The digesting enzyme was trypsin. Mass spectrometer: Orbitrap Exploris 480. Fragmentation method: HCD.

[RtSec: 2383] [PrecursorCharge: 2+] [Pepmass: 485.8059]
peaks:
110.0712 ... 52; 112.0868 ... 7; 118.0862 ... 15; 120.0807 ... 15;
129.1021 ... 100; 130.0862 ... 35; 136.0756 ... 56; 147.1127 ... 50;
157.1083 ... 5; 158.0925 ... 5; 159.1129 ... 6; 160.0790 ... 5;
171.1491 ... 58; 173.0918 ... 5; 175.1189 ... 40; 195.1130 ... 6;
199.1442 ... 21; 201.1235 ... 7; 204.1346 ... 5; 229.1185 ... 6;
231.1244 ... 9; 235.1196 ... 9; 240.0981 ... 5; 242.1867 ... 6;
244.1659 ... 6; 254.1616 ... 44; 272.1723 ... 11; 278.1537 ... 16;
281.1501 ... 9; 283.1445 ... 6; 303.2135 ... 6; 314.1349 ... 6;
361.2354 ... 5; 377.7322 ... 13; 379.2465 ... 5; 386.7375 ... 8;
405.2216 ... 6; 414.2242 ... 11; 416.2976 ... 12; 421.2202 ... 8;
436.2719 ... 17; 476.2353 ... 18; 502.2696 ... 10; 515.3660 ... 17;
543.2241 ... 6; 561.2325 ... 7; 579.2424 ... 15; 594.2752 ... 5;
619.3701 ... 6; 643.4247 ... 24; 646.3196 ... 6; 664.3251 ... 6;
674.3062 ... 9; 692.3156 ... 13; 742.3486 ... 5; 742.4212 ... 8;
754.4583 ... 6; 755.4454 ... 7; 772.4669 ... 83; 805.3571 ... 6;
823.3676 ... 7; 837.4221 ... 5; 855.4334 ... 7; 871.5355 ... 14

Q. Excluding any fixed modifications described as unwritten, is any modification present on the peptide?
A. Nope.

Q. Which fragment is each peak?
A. {"y1 +R": 175.12, "y2 +K": 303.21, "y3 +L": 416.30, "y4 +V": 515.37, "y5 +Q": 643.42, "y6 +E": 772.47, "y6++": 386.74, "y7 +V": 871.54, "y7++": 436.27, "b2 +VV": 199.14, "y1-H2O": 157.11, "y1-NH3": 158.09, "y6-H2O": 754.46, "y6-NH3": 755.45, "y6-H2O++": 377.73, "a2": 171.15, "imm. R-NH3": 112.09}

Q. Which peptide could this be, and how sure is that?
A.
1) VVEQVLKR (99%)

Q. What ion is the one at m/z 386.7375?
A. That peak, m/z 386.7375, is y6++: the last 6 residues (EQVLKR), charge 2+.

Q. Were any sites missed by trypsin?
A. The number of missed sites is 1: after K7.